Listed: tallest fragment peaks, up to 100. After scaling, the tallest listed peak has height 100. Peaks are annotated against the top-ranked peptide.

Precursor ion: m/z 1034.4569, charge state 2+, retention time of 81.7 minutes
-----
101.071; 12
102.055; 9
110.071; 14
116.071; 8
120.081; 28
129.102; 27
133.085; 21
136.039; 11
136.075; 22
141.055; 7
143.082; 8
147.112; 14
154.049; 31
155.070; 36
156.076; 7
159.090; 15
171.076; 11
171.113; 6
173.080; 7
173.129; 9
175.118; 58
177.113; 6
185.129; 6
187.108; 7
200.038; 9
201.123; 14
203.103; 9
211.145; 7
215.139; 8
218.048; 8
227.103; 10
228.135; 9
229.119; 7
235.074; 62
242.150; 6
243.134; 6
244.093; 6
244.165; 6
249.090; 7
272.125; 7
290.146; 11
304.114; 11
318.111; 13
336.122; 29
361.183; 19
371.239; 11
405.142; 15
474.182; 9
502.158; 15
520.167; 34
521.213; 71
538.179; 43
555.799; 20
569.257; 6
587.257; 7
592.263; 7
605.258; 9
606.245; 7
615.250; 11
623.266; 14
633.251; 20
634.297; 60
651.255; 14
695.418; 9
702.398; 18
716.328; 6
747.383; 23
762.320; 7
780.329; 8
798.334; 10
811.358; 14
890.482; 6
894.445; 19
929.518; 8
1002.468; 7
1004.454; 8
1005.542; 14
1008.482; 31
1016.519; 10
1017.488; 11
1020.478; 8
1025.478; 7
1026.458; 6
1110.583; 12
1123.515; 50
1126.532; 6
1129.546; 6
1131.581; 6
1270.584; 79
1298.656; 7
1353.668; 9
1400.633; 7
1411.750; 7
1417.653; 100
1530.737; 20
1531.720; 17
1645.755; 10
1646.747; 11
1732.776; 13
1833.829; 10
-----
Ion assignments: 175.118 y1, 290.146 y2, 361.183 y3, 521.213 y4, 634.297 y5, 747.383 y6, 894.445 y7, 1008.482 y8, 1123.515 y9, 1270.584 y10, 1417.653 y11, 1530.737 y12, 1645.755 y13, 1732.776 y14, 1833.829 y15, 235.074 b2, 336.122 b3, 538.179 b5, 651.255 b6, 798.334 b7, 1400.633 y11-NH3, 171.076 b2-CH4SO, 272.125 b3-CH4SO, 318.111 b3-H2O, 405.142 b4-H2O, 474.182 b5-CH4SO, 520.167 b5-H2O, 633.251 b6-H2O, 780.329 b7-H2O, 623.266 a6, 201.123 int DI-CO, 229.119 int DI, 249.090 int M(+15.99)T, 304.114 int TSD, 120.081 immonium F, 1646.747 y13 isotope
Call: SM(+15.99)TSDIFFDNFIIC(+57.02)ADR
Chance of being right: 99%
PTMs: oxidation on M2 and carbamidomethylation on C14 | Mass error: -4.1 ppm | Share of listed intensity explained: 58% | Bond coverage: 15 of 16 | Order not fixed by the main ion series: S1-M2

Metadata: Taxon: Homo sapiens. Cleavage enzyme: trypsin. Acquisition details: instrument Q Exactive, fragmentation HCD.